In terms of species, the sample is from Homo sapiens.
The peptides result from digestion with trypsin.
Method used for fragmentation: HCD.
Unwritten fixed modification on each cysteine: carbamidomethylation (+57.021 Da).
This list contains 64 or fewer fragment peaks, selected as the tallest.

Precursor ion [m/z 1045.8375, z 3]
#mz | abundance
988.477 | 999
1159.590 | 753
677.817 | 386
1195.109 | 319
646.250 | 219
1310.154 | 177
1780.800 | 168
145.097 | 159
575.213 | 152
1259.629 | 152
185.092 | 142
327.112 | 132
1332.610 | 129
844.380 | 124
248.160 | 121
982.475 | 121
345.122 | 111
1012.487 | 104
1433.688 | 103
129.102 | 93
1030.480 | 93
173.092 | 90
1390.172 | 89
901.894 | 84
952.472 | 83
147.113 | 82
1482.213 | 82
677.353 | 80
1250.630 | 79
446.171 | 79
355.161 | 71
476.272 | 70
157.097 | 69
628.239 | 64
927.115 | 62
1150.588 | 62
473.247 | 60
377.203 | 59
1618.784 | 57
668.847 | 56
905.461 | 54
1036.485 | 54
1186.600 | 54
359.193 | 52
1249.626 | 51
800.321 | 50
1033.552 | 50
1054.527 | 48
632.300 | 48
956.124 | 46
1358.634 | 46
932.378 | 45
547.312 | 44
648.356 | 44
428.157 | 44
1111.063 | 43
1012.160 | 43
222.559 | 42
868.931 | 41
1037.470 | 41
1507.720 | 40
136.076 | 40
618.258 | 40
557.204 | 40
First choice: TAPSCTEAPLQGSVTKEESEKEQTAVETK
Confidence in the match: confident, 99%
Modified residues: only the fixed ones
Chemical formula: C129H215N35O53S
Calculated mass: 3134.4925 Da
Mass error: -0.6 ppm
Backbone bonds with an ion: 21 of 28
Protein: E3 ubiquitin-protein ligase makorin-1 (MKRN1, Q9UHC7)
Observed mass: 3134.491 Da
Explained peaks: 147.113 [y1], 248.160 [y2], 377.203 [y3], 476.272 [y4], 547.312 [y5], 648.356 [y6], 905.461 [y8], 1033.552 [y9], 1249.626 [y11], 1507.720 [y13], 868.931 [y15++], 1054.527 [y19++], 1111.063 [y20++], 1159.590 [y21++], 1195.109 [y22++], 1259.629 [y23++], 1310.154 [y24++], 1390.172 [y25++], 1433.688 [y26++], 956.124 [y26+++], 1482.213 [y27++], 988.477 [y27+++], 1012.160 [y28+++], 173.092 [b2], 618.258 [b6], 129.102 [y1-H2O], 359.193 [y3-H2O], 1618.784 [y14-NH3], 1150.588 [y21-H2O++], 1186.600 [y22-NH3++], 1250.630 [y23-H2O++], 800.321 [b8-H2O], 145.097 [a2], 157.097 [PS-CO internal], 185.092 [PS internal], 327.112 [PSC-H2O internal], 345.122 [PSC internal], 446.171 [PSCT internal], 575.213 [PSCTE internal], 646.250 [PSCTEA internal], 1012.487 [y28+++ isotope]